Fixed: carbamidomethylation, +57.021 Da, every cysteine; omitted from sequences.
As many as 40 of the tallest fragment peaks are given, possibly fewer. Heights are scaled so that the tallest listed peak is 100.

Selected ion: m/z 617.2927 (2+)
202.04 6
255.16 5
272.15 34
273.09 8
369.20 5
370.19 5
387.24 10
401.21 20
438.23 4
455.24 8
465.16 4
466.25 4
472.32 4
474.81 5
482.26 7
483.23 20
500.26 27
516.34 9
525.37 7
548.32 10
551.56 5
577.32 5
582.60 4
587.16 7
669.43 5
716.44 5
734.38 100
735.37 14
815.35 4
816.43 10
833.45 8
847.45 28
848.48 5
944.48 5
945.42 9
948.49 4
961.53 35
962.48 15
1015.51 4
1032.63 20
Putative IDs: {"NSANIEGFEPR": "fairly confident, 90%"}
Chemical formula: C52H80N16O19 | Monoisotopic mass: 1232.5786 Da | Matched intensity: 81% | Backbone bonds with an ion: 7 of 10 | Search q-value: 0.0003 | Protein: LemA family protein (mhp347, Q600V7) | Protein's organism: Mesomycoplasma hyopneumoniae | Neutral mass: 1232.571 Da | Residues the ladder does not order: N1-S2, E6-G7, P10-R11
Annotation:
202.04,b2
272.15,y2
369.20,b4-18
387.24,b4
401.21,y3
482.26,b5-18
483.23,b5-17
500.26,b5
548.32,y4
669.43,b7-17
716.44,y6-18
734.38,y6
735.37,y6 M+1
815.35,b8-18
816.43,b8-17
833.45,b8
847.45,y7
848.48,y7 M+1
945.42,b9-17
961.53,y8
962.48,b9
1015.51,y9-17
1032.63,y9

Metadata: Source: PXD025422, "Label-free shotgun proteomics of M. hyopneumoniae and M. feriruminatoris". The study's record names Mesomycoplasma hyopneumoniae 232 and Mycoplasma feriruminatoris. The sample was digested using trypsin. Precursors were fragmented using CID; instrument: LTQ Orbitrap Velos. The fragment scans are low resolution (about ±0.5 m/z).